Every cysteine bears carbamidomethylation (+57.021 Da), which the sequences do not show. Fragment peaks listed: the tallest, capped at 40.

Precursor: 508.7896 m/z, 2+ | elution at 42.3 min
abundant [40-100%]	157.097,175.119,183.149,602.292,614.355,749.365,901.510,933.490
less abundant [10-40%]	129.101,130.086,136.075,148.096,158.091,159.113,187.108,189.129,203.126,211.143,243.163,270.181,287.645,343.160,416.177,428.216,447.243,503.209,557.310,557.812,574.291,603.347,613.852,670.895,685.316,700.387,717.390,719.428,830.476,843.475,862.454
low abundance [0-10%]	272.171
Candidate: [+28.0313]-SAINEVVTR (probable)
Modifications: dimethylation on the N-terminus | Molecular formula: C43H77N13O15 | Calculated mass: 1015.5662 Da | Intensity explained: 32% | Bond coverage: 5 of 8 | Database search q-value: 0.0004 | Protein match: Large ribosomal subunit protein eL31 (Rpl31, P62900) | Residues: 15-23 | Species: Mus musculus | Precursor neutral mass: 1015.565 Da | Residues the ladder does not order: E5-T8
Interpreted peaks: 175.119 = y1 +R; 603.347 = y5; 717.390 = y6 +N; 830.476 = y7 +I; 901.510 = y8 +A; 187.108 = b2 +[+28.0313]-SA; 158.091 = y1-NH3; 159.113 = a2; 343.160 = internal-NEV; 428.216 = internal-AINE

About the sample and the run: Sample origin: Mus musculus. Enzyme: trypsin. The mass spectrometer used was LTQ Orbitrap, with HCD as the fragmentation method.